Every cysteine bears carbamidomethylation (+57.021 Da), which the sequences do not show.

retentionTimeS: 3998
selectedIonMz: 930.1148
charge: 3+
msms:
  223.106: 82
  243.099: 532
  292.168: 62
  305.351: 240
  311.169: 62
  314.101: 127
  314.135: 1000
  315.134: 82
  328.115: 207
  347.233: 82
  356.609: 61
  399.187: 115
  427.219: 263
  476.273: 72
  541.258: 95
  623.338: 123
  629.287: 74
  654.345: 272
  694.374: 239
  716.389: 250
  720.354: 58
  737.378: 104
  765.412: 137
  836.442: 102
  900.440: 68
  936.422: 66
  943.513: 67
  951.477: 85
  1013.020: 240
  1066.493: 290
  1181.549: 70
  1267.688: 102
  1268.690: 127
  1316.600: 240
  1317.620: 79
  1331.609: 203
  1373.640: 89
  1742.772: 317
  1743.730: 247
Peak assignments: 347.233 is y3; 476.273 is y4; 623.338 is y5; 694.374 is y6; 765.412 is y7; 836.442 is y8; 951.477 is y9; 1066.493 is y10; 1316.600 is y12; 1742.772 is y16; 1181.549 is y21++; 243.099 is b2; 314.135 is b3; 427.219 is b4; 541.258 is b5; 654.345 is b6; 1373.640 is b12; 737.378 is b7-H2O; 900.440 is b8-H2O; 328.115 is PDD internal
Putative IDs:
#1 [+42.0106]-AEALNLTYKPDDVSYDDAAAFETVK 0.99
PTMs: acetylation on the N-terminus
Precursor error: +3.5 ppm
Share of listed intensity explained: 65%
Bond coverage: 16 of 24
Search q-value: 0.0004
Protein match: Uncharacterized protein (BJF96_g8433, A0AA44WB60)
Species: Verticillium dahliae
Stretches of unproven order: A1-E2, T7-K9, P10-D12, S14-Y15, T23-K25

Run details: Sample from Verticillium dahliae JR2. Conditions of this sample: strain: JR2; material: vegetative mycelium; medium: potato dextrose medium; time: 72 h growth; extract: GFP-Trap affinity pull-down eluate. The digesting enzyme was trypsin. Instrument: Q Exactive HF; fragmentation: HCD.